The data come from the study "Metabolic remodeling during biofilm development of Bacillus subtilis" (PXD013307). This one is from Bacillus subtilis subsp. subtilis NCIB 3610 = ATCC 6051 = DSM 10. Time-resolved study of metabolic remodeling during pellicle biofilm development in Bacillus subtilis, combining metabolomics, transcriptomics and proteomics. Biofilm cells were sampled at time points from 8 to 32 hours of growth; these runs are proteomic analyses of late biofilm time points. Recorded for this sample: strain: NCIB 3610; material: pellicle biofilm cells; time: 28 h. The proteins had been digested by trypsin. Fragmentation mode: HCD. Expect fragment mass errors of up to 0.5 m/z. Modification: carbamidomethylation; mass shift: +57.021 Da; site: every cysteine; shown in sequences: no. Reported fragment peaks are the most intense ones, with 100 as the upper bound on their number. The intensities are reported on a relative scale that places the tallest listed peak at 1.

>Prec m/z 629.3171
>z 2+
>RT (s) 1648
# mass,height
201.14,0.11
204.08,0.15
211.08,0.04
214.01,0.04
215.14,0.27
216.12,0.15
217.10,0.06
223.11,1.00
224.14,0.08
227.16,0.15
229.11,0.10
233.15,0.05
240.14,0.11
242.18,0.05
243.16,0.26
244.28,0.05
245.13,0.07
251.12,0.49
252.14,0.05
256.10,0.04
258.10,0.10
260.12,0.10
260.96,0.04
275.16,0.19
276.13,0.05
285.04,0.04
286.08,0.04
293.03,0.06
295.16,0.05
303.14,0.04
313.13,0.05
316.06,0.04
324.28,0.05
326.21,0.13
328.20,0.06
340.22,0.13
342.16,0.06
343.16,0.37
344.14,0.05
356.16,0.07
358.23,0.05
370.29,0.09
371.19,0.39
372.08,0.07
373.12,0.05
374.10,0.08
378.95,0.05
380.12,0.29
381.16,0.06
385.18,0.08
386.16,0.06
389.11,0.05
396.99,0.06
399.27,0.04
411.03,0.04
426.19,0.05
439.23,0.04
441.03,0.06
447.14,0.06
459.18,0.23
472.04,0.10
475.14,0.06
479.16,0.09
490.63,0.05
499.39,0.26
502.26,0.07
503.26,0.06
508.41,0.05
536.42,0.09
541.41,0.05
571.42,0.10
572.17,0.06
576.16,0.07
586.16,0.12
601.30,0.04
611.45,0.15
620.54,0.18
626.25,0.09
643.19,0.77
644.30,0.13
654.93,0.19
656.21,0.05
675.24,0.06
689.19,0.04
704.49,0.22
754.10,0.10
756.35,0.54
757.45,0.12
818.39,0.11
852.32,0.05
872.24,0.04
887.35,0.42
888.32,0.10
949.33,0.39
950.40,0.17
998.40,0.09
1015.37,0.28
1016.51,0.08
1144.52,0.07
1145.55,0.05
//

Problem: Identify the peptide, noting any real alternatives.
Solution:
  IEQMLGNEPAR (prob. 99%)

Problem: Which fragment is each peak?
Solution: a2 at 215.14, y2-NH3 at 229.11, b2 at 243.16, y3-NH3 at 326.21, y3 or a3 at 343.16, b3 at 371.19, b3 M+1 at 372.08, y9-H2O^2 at 499.39, b4 at 502.26, y5 at 586.16, precursor-H2O^2 at 620.54, y6-NH3 at 626.25, y6 at 643.19, y6 M+1 at 644.30, y7 at 756.35, y7 M+1 at 757.45, y8 at 887.35, y8 M+1 at 888.32, y9-NH3 at 998.40, y9 at 1015.37, y9 M+1 at 1016.51, y10 at 1144.52, y10 M+1 at 1145.55